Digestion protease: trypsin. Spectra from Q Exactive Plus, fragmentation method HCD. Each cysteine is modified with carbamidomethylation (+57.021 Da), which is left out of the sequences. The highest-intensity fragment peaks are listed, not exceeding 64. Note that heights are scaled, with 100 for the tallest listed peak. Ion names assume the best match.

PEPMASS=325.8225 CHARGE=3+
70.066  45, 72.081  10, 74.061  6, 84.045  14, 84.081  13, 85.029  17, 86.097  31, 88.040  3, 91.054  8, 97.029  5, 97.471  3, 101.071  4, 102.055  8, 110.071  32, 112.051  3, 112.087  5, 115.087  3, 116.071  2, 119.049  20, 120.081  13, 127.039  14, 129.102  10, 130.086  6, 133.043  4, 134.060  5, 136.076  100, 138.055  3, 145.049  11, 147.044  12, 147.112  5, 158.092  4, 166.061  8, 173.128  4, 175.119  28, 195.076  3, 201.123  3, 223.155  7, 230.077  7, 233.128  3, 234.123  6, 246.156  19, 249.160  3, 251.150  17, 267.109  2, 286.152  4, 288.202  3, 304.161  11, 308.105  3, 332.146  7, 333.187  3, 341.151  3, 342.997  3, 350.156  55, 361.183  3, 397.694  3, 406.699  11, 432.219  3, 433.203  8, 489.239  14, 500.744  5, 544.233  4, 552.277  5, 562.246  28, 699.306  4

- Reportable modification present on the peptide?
  No modification to report.

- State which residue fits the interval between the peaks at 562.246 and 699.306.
  Subtraction gives 137.060, which matches the residue mass of histidine (H) (137.059).

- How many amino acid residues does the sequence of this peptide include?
  Residues: 7.

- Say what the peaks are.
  {"84.045": "imm(E-H2O)", "86.097": "imm(L/I)", "102.055": "imm(E)", "110.071": "imm(H)", "112.087": "imm(R-NH3)", "136.076": "imm(Y)", "158.092": "y1-NH3", "175.119": "y1", "223.155": "int. LH-CO", "249.160": "a2", "251.150": "int. LH", "267.109": "int. HE", "286.152": "y2-H2O", "304.161": "y2", "341.151": "y5-H2O^2", "350.156": "y5^2", "397.694": "y6-H2O^2", "406.699": "y6^2", "433.203": "y3", "544.233": "y4-H2O", "562.246": "y4", "699.306": "y5"}

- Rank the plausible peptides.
  * YLHEEER (prob. 99%)

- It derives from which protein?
  Sickle tail protein (Skt, A2AQ25), residues 714 to 720 (other genes whose proteins hold it: 1).